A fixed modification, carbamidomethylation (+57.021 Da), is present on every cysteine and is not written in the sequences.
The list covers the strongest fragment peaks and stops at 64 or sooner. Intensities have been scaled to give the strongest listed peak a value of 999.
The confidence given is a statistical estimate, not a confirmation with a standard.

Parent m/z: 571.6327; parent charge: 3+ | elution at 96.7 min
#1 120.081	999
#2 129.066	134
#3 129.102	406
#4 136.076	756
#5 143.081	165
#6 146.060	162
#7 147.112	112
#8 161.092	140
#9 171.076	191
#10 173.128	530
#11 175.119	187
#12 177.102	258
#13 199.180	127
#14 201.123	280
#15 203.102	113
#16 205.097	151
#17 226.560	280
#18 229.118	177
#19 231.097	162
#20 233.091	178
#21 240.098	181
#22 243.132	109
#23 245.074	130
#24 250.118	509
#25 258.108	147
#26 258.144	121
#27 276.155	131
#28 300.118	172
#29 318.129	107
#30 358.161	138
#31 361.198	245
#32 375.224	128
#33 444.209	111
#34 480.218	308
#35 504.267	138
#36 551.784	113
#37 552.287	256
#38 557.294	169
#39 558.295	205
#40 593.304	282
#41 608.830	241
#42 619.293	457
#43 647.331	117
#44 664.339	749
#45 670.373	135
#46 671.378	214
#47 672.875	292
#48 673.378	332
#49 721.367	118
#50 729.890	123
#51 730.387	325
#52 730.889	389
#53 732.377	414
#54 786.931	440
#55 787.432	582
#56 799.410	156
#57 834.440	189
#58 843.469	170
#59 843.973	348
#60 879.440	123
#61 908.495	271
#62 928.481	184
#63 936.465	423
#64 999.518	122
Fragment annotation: 120.081 immonium F; 129.102 y(1)-H2O; 147.112 y(1); 258.144 y(2)-H2O; 276.155 y(2); 358.161 int(LDE); 375.224 y(3); 480.218 b(4); 504.267 y(4); 552.287 y(10)-NH3^2+; 593.304 b(5); 608.830 y(11)-NH3^2+; 619.293 y(5); 664.339 b(6); 732.377 y(6); 834.440 b(8); 879.440 y(7); 936.465 y(8)
Peptide call: NLHDIAIGFLDEVEK
Confidence in the match: near certain, 99%
Other candidates: none found
Mods: none; Chemical formula: C77H121N19O25; Monoisotopic mass: 1711.8781 Da; Bonds covered: 11 of 14; Protein's organism: Fervidobacterium pennivorans; Observed mass: 1711.876 Da

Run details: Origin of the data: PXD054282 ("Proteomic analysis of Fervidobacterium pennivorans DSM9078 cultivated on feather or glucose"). Sample from Fervidobacterium pennivorans DSM 9078. Sample conditions: strain: DSM 9078; genome: CP003260. Digestion protease: trypsin. Instrument used: Orbitrap Exploris 480.